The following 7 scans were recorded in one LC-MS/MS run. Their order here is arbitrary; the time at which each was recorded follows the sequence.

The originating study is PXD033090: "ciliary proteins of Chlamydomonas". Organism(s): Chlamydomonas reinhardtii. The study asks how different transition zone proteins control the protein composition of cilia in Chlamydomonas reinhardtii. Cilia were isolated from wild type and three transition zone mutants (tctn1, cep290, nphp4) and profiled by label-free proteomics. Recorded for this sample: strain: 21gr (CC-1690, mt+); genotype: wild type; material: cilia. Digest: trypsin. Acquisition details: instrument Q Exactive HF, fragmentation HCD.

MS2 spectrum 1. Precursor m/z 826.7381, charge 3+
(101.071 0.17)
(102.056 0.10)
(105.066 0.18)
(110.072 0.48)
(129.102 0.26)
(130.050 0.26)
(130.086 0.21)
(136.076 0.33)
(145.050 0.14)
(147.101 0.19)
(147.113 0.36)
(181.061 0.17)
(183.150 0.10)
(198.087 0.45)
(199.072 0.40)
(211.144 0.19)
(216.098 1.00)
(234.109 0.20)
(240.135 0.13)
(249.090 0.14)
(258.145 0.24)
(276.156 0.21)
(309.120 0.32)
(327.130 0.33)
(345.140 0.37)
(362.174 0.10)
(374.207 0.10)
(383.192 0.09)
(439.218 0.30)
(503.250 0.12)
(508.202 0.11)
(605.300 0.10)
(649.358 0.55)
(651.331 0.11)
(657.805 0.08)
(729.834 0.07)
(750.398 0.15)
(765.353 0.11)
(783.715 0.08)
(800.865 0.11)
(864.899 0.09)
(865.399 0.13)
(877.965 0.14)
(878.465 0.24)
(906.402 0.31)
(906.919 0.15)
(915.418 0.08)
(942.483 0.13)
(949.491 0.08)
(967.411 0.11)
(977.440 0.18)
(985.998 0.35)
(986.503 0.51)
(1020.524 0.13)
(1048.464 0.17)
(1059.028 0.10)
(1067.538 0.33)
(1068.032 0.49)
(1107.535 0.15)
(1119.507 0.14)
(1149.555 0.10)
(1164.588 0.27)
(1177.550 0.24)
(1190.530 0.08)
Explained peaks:
147.113: y_1 +K
276.156: y_2 +E
439.218: y_3 +Y
649.358: y_5 +PL
750.398: y_6 +T
878.465: y_7 +Q
949.491: y_8 +A
1020.524: y_9 +A
1164.588: y_11 +GS
651.331: y_12^2 +H
877.965: y_16^2
942.483: y_17^2 +E
985.998: y_18^2 +S
1067.538: y_19^2 +Y
783.715: y_21^3 +SQ
130.050: b_1 +[+42.0106]-S
345.140: b_3 +SQ
508.202: b_4 +Y
967.411: b_8
1177.550: b_10 +PL
657.805: b_11^2 +H
729.834: b_13^2 +GS
765.353: b_14^2 +A
800.865: b_15^2 +A
864.899: b_16^2 +Q
915.418: b_17^2 +T
129.102: y_1-H2O
130.086: y_1-NH3
258.145: y_2-H2O
1059.028: y_19-NH3^2
199.072: b_2-H2O
327.130: b_3-H2O
906.919: b_17-NH3^2
102.056: a_1
1149.555: a_10
183.150: internal-PL-CO
198.087: internal-SQ-H2O
211.144: internal-PL
216.098: internal-SQ
374.207: internal-PLY
503.250: internal-PLYE
101.071: imm. Q
110.072: imm. H
136.076: imm. Y
865.399: b_16^2 iso1
986.503: y_18^2 iso1
1068.032: y_19^2 iso1
Call: [+42.0106]-SSQYSESRPLHGSAAQTPLYEK
Match probability: 99%
Competing matches: nothing close
Recorded at 60.5 min

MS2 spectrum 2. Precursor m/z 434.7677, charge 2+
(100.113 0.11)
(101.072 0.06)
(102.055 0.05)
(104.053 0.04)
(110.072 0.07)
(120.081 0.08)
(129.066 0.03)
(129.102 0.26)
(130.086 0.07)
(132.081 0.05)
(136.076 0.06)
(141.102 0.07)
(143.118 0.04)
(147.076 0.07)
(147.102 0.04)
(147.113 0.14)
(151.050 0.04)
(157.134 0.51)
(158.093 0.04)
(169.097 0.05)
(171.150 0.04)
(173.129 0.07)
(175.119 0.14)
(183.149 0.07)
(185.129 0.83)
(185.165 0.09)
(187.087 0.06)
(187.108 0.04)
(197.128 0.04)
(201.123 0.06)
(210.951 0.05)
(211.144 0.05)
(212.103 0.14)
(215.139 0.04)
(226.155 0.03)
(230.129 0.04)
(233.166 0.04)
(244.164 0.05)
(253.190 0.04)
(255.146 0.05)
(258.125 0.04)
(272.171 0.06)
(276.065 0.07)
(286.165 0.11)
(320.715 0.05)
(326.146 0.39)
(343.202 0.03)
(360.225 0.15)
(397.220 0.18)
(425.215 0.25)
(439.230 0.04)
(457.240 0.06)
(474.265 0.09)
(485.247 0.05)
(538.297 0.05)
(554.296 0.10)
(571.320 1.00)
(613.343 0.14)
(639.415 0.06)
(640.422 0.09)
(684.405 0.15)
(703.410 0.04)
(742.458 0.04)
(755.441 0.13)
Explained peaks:
147.113: y_1 +K
360.225: y_3 +NV
474.265: y_4 +N
571.320: y_5 +P
286.165: y_5^2
684.405: y_6 +I
755.441: y_7 +A
185.129: b_2 +IA
129.102: y_1-H2O
130.086: y_1-NH3
457.240: y_4-NH3
554.296: y_5-NH3
157.134: a_2
183.149: internal-IP-CO
211.144: internal-IP
212.103: internal-PN
326.146: internal-PNN
425.215: internal-PNNV
439.230: internal-IPNN
Call: IAIPNNVK
Match probability: 99%
Competing matches: nothing close
Recorded at 33.6 min

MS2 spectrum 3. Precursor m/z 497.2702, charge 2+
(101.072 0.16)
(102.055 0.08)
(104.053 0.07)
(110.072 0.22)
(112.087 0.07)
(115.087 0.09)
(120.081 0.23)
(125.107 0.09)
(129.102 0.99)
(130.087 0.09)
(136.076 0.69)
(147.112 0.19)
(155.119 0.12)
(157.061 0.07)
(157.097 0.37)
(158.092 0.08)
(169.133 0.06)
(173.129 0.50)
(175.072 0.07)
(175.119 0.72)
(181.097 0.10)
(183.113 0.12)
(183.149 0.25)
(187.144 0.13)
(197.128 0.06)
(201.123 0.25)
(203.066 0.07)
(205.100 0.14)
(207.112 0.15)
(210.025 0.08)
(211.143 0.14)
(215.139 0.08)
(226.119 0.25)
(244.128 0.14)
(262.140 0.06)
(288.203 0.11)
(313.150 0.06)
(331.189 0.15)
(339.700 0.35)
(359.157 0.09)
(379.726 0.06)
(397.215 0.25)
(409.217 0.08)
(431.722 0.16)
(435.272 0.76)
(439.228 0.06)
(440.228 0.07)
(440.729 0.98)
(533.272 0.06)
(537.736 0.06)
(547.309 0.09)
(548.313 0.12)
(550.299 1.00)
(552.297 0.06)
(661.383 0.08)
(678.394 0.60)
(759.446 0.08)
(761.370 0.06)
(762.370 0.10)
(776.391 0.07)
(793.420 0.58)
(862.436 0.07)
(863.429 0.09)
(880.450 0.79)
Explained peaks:
175.119: y_1 +R
288.203: y_2 +L
435.272: y_3 +F
550.299: y_4 +D
678.394: y_5 +K
339.700: y_5^2
793.420: y_6 +D
397.215: y_6^2
880.450: y_7 +S
440.729: y_7^2
201.123: b_2 +LS
158.092: y_1-NH3
533.272: y_4-NH3
331.189: y_5-NH3^2
776.391: y_6-NH3
862.436: y_7-H2O
863.429: y_7-NH3
431.722: y_7-H2O^2
183.113: b_2-H2O
173.129: a_2
175.072: internal-SD-CO
203.066: internal-SD
244.128: internal-DK
359.157: internal-DKD
112.087: imm. R-NH3
120.081: imm. F
Call: LSDKDFLR
Match probability: 90%
Competing matches: nothing close
Recorded at 34.2 min

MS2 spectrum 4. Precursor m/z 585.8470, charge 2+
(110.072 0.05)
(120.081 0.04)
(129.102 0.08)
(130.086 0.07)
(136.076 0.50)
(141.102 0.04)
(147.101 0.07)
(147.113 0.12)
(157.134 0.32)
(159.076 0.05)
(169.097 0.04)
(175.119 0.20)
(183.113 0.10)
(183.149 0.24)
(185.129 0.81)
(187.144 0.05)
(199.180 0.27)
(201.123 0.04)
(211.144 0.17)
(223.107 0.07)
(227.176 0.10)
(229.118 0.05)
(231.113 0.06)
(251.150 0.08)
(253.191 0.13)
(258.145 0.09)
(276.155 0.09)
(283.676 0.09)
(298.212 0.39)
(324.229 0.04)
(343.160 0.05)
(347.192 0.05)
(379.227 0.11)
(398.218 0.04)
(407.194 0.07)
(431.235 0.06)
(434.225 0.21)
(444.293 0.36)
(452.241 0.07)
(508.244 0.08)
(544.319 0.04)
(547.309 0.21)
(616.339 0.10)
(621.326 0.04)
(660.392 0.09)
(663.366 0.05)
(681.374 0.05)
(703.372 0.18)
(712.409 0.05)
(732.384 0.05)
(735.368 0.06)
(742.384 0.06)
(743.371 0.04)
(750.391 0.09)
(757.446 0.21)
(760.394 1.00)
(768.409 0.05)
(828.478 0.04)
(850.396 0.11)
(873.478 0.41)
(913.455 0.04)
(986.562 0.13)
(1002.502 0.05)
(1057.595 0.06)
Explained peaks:
175.119: y_1 +R
444.293: y_4 +GLV
616.339: y_6 +GD
703.372: y_7 +S
760.394: y_8 +G
873.478: y_9 +L
986.562: y_10 +L
1057.595: y_11 +A
185.129: b_2 +LA
298.212: b_3 +L
742.384: y_8-H2O
743.371: y_8-NH3
157.134: a_2
199.180: internal-LL-CO
227.176: internal-LL
258.145: internal-LGS
343.160: internal-GDGL
Call: LALLGSGDGLVR
Match probability: 99%
Competing matches: nothing close
Recorded at 107.3 min

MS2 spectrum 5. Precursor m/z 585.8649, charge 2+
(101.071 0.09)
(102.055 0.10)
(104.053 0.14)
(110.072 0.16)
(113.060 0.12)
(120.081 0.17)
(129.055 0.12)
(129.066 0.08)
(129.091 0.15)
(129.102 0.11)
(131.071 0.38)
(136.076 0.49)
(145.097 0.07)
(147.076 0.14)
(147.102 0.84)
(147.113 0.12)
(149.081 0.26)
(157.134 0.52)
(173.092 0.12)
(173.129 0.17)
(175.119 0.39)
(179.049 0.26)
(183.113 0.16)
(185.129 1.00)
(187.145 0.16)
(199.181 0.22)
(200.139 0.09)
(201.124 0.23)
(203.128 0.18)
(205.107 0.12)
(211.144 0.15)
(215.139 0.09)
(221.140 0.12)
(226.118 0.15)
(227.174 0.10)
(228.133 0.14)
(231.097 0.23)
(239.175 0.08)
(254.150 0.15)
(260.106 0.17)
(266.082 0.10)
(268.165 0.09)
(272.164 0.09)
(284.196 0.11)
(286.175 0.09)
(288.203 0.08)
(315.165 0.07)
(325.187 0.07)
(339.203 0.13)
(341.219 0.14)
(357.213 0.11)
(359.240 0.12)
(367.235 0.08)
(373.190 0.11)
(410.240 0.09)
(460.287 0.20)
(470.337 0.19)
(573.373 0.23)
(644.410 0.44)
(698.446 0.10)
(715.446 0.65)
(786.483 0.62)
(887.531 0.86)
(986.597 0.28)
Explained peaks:
175.119: y_1 +R
288.203: y_2 +L
359.240: y_3 +A
460.287: y_4 +T
573.373: y_5 +L
644.410: y_6 +A
715.446: y_7 +A
786.483: y_8 +A
887.531: y_9 +T
986.597: y_10 +V
185.129: b_2 +LA
284.196: b_3 +V
367.235: b_4-H2O
157.134: a_2
145.097: internal-TA-CO
173.092: internal-TA
173.129: internal-VT-CO
183.113: internal-VT-H2O
187.145: internal-LT-CO
201.124: internal-VT
215.139: internal-LT
268.165: internal-ALT-H2O
286.175: internal-ALT
315.165: internal-TAAA
357.213: internal-AALT
Call: LAVTAAALTALR
Match probability: 99%
Competing matches: nothing close
Recorded at 110.7 min

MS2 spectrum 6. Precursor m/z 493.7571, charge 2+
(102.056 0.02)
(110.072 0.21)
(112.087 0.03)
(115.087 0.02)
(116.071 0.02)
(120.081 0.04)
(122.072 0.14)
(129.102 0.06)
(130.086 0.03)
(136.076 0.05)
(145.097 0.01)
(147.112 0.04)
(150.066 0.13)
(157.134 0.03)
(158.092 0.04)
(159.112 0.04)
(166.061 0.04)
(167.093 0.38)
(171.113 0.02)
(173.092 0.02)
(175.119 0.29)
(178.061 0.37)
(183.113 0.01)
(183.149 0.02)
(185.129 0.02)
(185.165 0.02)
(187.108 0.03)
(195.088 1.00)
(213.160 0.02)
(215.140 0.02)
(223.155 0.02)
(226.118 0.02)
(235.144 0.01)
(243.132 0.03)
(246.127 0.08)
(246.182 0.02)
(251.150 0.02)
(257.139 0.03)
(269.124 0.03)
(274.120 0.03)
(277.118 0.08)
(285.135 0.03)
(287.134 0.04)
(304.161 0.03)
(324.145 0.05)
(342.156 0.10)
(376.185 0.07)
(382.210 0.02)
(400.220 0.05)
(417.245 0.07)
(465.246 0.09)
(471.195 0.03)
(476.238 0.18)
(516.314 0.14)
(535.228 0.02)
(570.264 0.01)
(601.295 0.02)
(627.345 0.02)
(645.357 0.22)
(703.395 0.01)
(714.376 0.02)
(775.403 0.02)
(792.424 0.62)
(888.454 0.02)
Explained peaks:
175.119: y_1 +R
304.161: y_2 +E
417.245: y_3 +L
516.314: y_4 +V
645.357: y_5 +E
792.424: y_6 +F
465.246: y_7^2 +H
195.088: b_2 +GH
342.156: b_3 +F
471.195: b_4 +E
570.264: b_5 +V
158.092: y_1-NH3
287.134: y_2-NH3
400.220: y_3-NH3
627.345: y_5-H2O
775.403: y_6-NH3
324.145: b_3-H2O
167.093: a_2
185.165: internal-VL-CO
213.160: internal-VL
215.140: internal-LE-CO
243.132: internal-LE
257.139: internal-HF-CO
277.118: internal-FE
285.135: internal-HF
376.185: internal-FEV
102.056: imm. E
110.072: imm. H
112.087: imm. R-NH3
120.081: imm. F
Call: GHFEVLER
Match probability: 99%
Competing matches: nothing close
Recorded at 22.2 min

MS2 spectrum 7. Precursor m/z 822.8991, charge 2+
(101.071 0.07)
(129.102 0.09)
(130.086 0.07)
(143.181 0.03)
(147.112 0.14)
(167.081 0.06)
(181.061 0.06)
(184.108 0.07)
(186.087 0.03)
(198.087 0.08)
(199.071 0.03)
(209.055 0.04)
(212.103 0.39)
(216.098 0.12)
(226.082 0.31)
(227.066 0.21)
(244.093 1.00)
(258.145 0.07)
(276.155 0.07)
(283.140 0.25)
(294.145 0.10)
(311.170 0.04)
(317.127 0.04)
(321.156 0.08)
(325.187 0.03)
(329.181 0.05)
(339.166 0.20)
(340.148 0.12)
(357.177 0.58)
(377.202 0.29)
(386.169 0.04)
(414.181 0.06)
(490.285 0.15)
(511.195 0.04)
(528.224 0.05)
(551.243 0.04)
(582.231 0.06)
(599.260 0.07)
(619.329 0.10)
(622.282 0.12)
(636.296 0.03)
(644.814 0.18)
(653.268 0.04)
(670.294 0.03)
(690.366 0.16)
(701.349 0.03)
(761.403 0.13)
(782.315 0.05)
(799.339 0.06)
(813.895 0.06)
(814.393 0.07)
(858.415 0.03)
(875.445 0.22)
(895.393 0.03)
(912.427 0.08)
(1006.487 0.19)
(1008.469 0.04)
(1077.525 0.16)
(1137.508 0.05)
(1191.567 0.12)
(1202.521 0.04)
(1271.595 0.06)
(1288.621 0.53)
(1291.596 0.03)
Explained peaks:
147.112: y_1 +K
276.155: y_2 +E
377.202: y_3 +T
490.285: y_4 +I
619.329: y_5 +E
690.366: y_6 +A
761.403: y_7 +A
875.445: y_8 +N
1006.487: y_9 +M
1077.525: y_10 +A
1191.567: y_11 +N
1288.621: y_12 +P
644.814: y_12^2
701.349: y_13^2 +L
244.093: b_2 +QD
357.177: b_3 +L
129.102: y_1-H2O
130.086: y_1-NH3
258.145: y_2-H2O
858.415: y_8-NH3
1271.595: y_12-NH3
636.296: y_12-NH3^2
226.082: b_2-H2O
227.066: b_2-NH3
339.166: b_3-H2O
340.148: b_3-NH3
551.243: b_5-NH3
622.282: b_6-NH3
1137.508: b_11-H2O
101.071: a_1
216.098: a_2
329.181: a_3
813.895: parent-H2O^2
184.108: internal-PN-CO
186.087: internal-NA
212.103: internal-PN
283.140: internal-PNA
317.127: internal-NAM
325.187: internal-LPN
386.169: internal-NAAE
414.181: internal-PNAM
528.224: internal-PNAMN
599.260: internal-PNAMNA
814.393: parent-H2O^2 iso1
Call: QDLPNAMNAAEITEK
Match probability: 99%
Competing matches: nothing close
Recorded at 88.0 min